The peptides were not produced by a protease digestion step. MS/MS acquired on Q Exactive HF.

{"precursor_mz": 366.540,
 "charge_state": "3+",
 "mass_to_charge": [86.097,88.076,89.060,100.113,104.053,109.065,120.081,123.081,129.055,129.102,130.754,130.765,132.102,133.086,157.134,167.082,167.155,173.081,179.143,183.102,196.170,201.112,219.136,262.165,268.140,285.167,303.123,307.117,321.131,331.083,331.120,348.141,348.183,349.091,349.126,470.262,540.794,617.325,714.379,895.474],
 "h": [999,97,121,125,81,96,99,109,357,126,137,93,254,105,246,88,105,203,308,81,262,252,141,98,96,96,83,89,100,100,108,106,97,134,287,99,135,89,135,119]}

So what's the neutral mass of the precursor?
It comes to 1096.598 Da, via (m/z − 1.00728) × 3.

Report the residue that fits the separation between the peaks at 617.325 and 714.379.
The step is 97.054; proline (P) has residue mass 97.053 and matches it.

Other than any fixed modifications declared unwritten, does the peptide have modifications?
No, nothing to report.

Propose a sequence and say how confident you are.
QRVPEREAL [99%]

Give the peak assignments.
86.097 imm. L/I
132.102 y1+
268.140 b2-NH3+
285.167 b2+
617.325 y5+
714.379 y6+
895.474 b7+

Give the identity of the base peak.
It is imm. L/I at m/z 86.097: the immonium ion of leucine or isoleucine.

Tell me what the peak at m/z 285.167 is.
At m/z 285.167 the ion is b2+, which denotes the first 2 residues (QR), charge 1+.

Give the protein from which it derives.
Medium-chain acyl-CoA ligase ACSF2, mitochondrial (ACSF2, Q96CM8), residues 83 to 91.

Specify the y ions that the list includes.
y1, y5 and y6.